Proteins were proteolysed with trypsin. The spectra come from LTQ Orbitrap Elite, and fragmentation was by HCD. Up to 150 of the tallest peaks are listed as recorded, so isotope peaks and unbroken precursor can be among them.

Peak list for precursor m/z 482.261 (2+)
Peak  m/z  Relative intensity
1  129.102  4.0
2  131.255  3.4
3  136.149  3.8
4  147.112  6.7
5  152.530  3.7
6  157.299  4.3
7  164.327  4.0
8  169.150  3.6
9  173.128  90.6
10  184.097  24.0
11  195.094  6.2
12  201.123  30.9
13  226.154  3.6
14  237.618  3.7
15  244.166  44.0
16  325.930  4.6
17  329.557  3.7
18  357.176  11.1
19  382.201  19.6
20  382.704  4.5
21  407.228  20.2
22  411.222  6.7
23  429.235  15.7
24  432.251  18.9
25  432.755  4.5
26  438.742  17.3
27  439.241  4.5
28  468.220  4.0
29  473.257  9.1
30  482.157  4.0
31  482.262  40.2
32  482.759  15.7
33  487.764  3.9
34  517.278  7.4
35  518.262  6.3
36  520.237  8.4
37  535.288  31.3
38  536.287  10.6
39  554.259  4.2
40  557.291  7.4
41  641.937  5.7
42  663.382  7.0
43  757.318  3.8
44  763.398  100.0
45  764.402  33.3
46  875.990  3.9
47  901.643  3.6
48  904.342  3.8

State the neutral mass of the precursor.
It comes to 962.507 Da, via (m/z − 1.00728) × 2.

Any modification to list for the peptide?
Yes, it bears succinylation on K3.

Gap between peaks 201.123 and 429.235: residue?
The peaks are 228.112 apart, matching lysine (K) with succinylation with residue mass 228.111.

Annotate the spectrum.
147.112 (y1 +K), 244.166 (y2 +P), 407.228 (y3 +Y), 535.288 (y4 +Q), 763.398 (y5 +K[Succinyl]), 382.201 (y5++), 438.742 (y6++ +L), 201.123 (b2 +SL), 429.235 (b3 +K[Succinyl]), 557.291 (b4 +Q), 129.102 (y1-H2O), 226.154 (y2-H2O), 517.278 (y4-H2O), 518.262 (y4-NH3), 411.222 (b3-H2O), 173.128 (a2), 473.257 (prec-H2O++), 482.262 (prec++), 357.176 (int. K[Succinyl]Q), 520.237 (int. K[Succinyl]QY), 382.704 (y5++ isotope), 439.241 (y6++ isotope), 482.759 (prec++ isotope), 536.287 (y4 isotope), 764.402 (y5 isotope)

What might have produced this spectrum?
- SLK[Succinyl]QYPK, probability 0.99